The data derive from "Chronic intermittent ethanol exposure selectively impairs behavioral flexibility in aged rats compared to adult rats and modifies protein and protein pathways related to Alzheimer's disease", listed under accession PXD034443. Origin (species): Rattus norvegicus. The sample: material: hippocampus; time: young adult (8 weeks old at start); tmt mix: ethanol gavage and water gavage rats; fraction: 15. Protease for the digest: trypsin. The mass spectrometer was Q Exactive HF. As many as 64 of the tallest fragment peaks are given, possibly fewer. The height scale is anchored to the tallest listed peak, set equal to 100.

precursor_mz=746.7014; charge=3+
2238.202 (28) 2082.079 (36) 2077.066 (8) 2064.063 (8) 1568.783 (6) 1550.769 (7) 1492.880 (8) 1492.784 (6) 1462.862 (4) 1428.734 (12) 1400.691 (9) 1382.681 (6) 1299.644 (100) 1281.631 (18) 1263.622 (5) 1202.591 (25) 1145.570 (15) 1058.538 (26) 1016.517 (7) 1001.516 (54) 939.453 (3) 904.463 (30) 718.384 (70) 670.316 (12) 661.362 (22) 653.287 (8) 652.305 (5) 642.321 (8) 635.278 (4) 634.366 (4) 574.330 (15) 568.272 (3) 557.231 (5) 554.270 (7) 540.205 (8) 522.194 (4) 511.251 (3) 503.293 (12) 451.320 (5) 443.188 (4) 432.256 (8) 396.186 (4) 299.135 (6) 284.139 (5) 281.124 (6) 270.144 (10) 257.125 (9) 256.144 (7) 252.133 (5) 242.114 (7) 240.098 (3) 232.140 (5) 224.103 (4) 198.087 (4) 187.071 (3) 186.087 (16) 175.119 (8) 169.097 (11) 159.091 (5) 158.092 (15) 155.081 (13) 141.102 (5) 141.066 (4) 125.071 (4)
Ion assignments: 141.102: internal PA-CO, 155.081: internal PG, 158.092: a2, 159.091: immonium W, 169.097: internal PA, 175.119: y1, 186.087: b2, 187.071: internal GE, 224.103: internal PGS-H2O, 232.140: y2, 240.098: b3-NH3, 242.114: internal PGS, 252.133: internal PAT-H2O, 256.144: internal PW-CO, 257.125: b3, 270.144: internal PAT, 284.139: internal PW, 299.135: internal PGSG, 396.186: internal PGSGP, 432.256: y4, 443.188: b5, 503.293: y5, 511.251: internal PATPGS, 540.205: b7-NH3, 557.231: b7, 574.330: y6, 642.321: a8, 652.305: b8-H2O, 653.287: b8-NH3, 661.362: y7, 670.316: b8, 718.384: y8, 904.463: y9, 939.453: b11, 1001.516: y10, 1058.538: y11, 1145.570: y12, 1202.591: y13, 1281.631: y14-H2O, 1299.644: y14, 1382.681: y15-H2O, 1400.691: y15, 1550.769: y17-H2O, 1568.783: y17
Putative peptide: NAAGEGGLPATPGSGPWGSAASLGR [99%]
Formula: C95H148N30O33 | Precursor mass error: -0.1 ppm | Explained intensity: 79% | Bonds covered: 19 of 24 | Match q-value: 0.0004 | Source protein: Proline-rich transmembrane protein 3 (Prrt3, D3ZWQ0) | Position in protein: 752-776 | Species: Rattus norvegicus | Neutral mass: 2237.082 Da